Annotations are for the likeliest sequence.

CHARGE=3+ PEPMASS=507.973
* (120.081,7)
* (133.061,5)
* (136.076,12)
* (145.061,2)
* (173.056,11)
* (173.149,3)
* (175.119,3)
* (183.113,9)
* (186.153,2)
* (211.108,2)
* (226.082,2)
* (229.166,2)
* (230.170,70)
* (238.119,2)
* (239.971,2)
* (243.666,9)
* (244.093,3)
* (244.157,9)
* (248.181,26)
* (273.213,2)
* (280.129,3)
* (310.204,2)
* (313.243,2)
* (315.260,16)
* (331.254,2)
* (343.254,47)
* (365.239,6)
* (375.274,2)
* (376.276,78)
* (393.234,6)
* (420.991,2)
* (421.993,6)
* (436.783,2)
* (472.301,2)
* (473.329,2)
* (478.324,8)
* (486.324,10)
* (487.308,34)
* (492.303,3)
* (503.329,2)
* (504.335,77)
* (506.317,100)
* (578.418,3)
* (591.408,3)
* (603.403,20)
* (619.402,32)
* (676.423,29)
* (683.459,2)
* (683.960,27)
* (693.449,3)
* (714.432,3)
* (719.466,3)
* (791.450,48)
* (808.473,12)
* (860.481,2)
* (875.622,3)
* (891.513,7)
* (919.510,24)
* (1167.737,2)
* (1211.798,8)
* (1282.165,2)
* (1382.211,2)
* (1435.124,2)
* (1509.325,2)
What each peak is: 376.276 [y_1 +K(tmt)], 504.335 [y_2 +Q], 603.403 [y_3 +V], 343.254 [b_1 +(tmt)-I], 506.317 [b_2 +Y], 619.402 [b_3 +I], 676.423 [b_4 +G], 791.450 [b_5 +D], 919.510 [b_6 +Q], 486.324 [y_2-H2O], 487.308 [y_2-NH3], 244.157 [y_2-NH3²⁺], 714.432 [y_4-NH3], 315.260 [a_1], 478.324 [a_2], 591.408 [a_3], 891.513 [a_6], 145.061 [internal GD-CO], 173.056 [internal GD], 244.093 [internal DQ], 136.076 [imm Y], 230.170 [intact tag]
Best hit: (tmt)-IYIGDQVQK(tmt) (0.99)
Mods: a TMT 6/10/11-plex tag on the N-terminus and a TMT 6/10/11-plex tag on K9 | Formula: C64[13C]8H118N14[15N]2O19 | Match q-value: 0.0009 | Organism: Homo sapiens | Precursor neutral mass: 1520.897 Da

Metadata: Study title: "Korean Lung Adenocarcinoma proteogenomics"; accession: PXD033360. Species: Homo sapiens. The peptides come from proteins digested with trypsin. Tandem mass spectra were obtained on Q Exactive by means of HCD fragmentation.